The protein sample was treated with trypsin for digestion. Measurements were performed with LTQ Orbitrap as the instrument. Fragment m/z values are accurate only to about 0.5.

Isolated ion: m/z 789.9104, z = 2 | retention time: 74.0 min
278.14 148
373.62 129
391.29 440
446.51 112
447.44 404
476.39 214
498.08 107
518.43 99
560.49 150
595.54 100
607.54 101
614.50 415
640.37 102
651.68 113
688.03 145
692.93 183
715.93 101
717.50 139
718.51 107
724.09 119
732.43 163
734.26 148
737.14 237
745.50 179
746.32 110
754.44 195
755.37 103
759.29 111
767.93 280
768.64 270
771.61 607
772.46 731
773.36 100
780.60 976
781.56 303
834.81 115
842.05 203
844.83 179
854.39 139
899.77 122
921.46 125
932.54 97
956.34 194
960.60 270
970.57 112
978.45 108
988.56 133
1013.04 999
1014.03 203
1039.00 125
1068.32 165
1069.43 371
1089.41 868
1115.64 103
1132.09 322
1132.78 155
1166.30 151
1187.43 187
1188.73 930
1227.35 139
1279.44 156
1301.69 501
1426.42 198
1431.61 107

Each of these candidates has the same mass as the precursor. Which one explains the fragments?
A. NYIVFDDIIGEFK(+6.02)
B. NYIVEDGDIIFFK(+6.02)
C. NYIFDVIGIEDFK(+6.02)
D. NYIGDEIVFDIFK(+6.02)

B fits best. Matched b and y fragment ions: 9 for A, 14 for B, 8 for C and 10 for D.

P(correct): 99%
Fragment matches: 780.60 = prec-H2O 2+, 1188.73 = y10, 1089.41 = y9, 1301.69 = y11, 391.29 = b3, 447.44 = y3, 960.60 = y8, 1132.78 = b10, 560.49 = y4, 278.14 = b2, 734.26 = b6, 651.68 = y11 2+, 1115.64 = b10-NH3